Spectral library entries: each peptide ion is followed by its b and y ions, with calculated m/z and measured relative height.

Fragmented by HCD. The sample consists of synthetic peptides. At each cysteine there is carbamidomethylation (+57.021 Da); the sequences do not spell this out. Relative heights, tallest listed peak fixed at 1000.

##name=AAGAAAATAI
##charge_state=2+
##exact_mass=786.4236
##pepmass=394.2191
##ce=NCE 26
132.102(1000) <y(1)>
143.081(279) <b(2)>
200.103(124) <b(3)>
203.139(521) <y(2)>
271.140(198) <b(4)>
304.187(76) <y(3)>
342.177(308) <b(5)>
375.224(37) <y(4)>
413.214(361) <b(6)>
446.261(22) <y(5)>
484.251(97) <b(7)>
517.298(16) <y(6)>
585.299(172) <b(8)>

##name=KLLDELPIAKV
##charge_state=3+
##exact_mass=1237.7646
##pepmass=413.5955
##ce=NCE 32
118.086(92) <y(1)>
242.186(76) <b(2)>
246.181(524) <y(2)>
264.181(876) <y(5) 2+>
317.218(673) <y(3)>
355.270(259) <b(3)>
430.302(335) <y(4)>
470.297(323) <b(4)>
527.355(1000) <y(5)>
599.340(926) <b(5)>
712.424(209) <b(6)>

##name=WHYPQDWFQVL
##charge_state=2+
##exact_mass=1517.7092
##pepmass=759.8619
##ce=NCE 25
132.102(125) <y(1)>
231.170(493) <y(2)>
324.146(161) <b(2)>
359.229(153) <y(3)>
414.177(18) <b(6) 2+>
487.209(272) <b(3)>
506.297(61) <y(4)>
507.217(217) <b(7) 2+>
580.751(403) <b(8) 2+>
644.780(1000) <b(9) 2+>
692.377(18) <y(5)>
694.315(503) <b(10) 2+>
712.320(147) <b(5)>
827.347(258) <b(6)>
1013.426(614) <b(7)>
1032.515(54) <y(8)>
1160.495(517) <b(8)>
1195.578(27) <y(9)>
1288.553(784) <b(9)>
1387.622(58) <b(10)>

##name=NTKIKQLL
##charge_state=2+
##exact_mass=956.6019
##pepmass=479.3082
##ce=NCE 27
132.102(736) <y(1)>
216.098(646) <b(2)>
245.186(530) <y(2)>
371.763(220) <y(6) 2+>
413.761(843) <b(7) 2+>
422.287(561) <y(7) 2+>
457.277(504) <b(4)>
501.340(410) <y(4)>
585.372(203) <b(5)>
614.424(876) <y(5)>
713.430(583) <b(6)>
742.519(1000) <y(6)>
826.515(260) <b(7)>
843.566(232) <y(7)>

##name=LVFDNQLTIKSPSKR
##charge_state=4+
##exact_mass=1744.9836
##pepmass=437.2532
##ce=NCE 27
175.119(66) <y(1)>
213.160(277) <b(2)>
244.153(27) <y(4) 2+>
287.669(42) <y(5) 2+>
303.214(7) <y(2)>
306.191(17) <y(8) 3+>
343.885(7) <y(9) 3+>
351.716(127) <y(6) 2+>
360.228(19) <b(3)>
390.246(14) <y(3)>
408.259(88) <y(7) 2+>
424.586(45) <y(11) 3+>
458.782(450) <y(8) 2+>
462.928(48) <y(12) 3+>
475.255(26) <b(4)>
487.299(172) <y(4)>
511.951(706) <y(13) 3+>
515.324(302) <y(9) 2+>
544.974(45) <y(14) 3+>
574.331(277) <y(5)>
579.354(100) <y(10) 2+>
589.298(28) <b(5)>
636.375(637) <y(11) 2+>
693.889(1000) <y(12) 2+>
702.426(188) <y(6)>
717.357(56) <b(6)>
767.423(190) <y(13) 2+>
815.510(40) <y(7)>
916.557(64) <y(8)>
1029.641(19) <y(9)>

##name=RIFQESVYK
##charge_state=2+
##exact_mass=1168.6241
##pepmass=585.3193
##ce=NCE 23
147.113(622) <y(1)>
270.192(26) <b(2)>
310.176(1000) <y(2)>
337.685(19) <b(5) 2+>
381.201(96) <b(6) 2+>
409.245(59) <y(3)>
417.261(28) <b(3)>
430.735(32) <b(7) 2+>
496.277(251) <y(4)>
512.267(29) <b(8) 2+>
545.319(48) <b(4)>
625.319(32) <y(5)>
674.362(267) <b(5)>
761.394(169) <b(6)>
860.462(926) <b(7)>
900.446(14) <y(7)>
1013.530(40) <y(8)>
1023.526(581) <b(8)>